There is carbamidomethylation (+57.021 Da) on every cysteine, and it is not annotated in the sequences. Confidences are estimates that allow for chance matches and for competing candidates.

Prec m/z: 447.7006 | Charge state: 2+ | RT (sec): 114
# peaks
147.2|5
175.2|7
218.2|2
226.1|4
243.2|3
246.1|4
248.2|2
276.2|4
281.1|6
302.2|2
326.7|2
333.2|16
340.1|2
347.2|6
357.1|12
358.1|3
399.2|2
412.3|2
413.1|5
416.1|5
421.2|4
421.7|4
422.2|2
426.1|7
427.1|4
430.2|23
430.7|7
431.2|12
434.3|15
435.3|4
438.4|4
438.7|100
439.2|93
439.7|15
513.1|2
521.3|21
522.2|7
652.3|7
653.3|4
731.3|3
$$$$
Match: QNMSSAEK - confident
Chemical formula: C34H59N11O15S | Monoisotopic mass: 893.3913 Da | Mass error: -5.2 ppm | Share of listed intensity explained: 46% | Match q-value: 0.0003 | Protein match: Uncharacterized protein (AB1Y20_022173, A0AB34JIK0) | Position in protein: 161-168 | Taxon: Prymnesium parvum | Observed mass: 893.387 Da | Residues the ladder does not order: Q1-N2
Assigned peaks: [(438.7, "p-H2O++"), (521.3, "y5"), (434.3, "y4"), (357.1, "b3-NH3"), (652.3, "y6"), (522.2, "y5 M+1"), (347.2, "y3"), (147.2, "y1"), (435.3, "y4 M+1"), (276.2, "y2"), (226.1, "b2-NH3"), (731.3, "b7-NH3"), (358.1, "b3-NH3 M+1"), (243.2, "b2"), (326.7, "y6++")]

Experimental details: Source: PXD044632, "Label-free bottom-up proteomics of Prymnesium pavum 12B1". The sample was prepared from Prymnesium parvum. Experimental condition: strain: 12B1; material: lyophilized cell pellet; extract: tryptic peptides (urea/SDS lysate). The peptides result from digestion with trypsin. Measured on Orbitrap Fusion (CID). Low-resolution MS/MS; allow 0.5 m/z on fragment masses.